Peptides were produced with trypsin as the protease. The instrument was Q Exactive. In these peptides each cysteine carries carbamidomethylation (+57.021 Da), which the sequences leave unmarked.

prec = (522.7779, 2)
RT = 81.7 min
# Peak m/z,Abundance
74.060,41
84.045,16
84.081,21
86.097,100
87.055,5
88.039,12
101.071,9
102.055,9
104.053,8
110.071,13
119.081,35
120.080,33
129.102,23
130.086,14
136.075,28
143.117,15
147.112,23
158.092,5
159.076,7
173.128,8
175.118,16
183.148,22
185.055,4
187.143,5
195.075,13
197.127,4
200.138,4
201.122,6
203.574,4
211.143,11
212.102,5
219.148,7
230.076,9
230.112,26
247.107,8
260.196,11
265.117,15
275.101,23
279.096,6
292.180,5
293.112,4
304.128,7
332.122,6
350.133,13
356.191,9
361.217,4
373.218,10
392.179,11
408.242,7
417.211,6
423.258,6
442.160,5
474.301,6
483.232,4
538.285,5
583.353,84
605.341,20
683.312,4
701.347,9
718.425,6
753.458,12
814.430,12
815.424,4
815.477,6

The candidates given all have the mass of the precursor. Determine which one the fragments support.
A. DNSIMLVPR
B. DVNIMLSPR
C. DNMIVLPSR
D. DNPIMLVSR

Answer: D, DNPIMLVSR. For the b and y ions, the match counts are 4 for A, 1 for B, 4 for C and 8 for D.

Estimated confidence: very strong, 99%
Peaks accounted for:
imm. L/I	86.097
imm. N	87.055
a1	88.039
imm. M	104.053
y1-17	158.092
y1	175.118
b2	230.076
y3	361.217
y7^2	408.242
y4	474.301
y5	605.341
y6	718.425
y7	815.477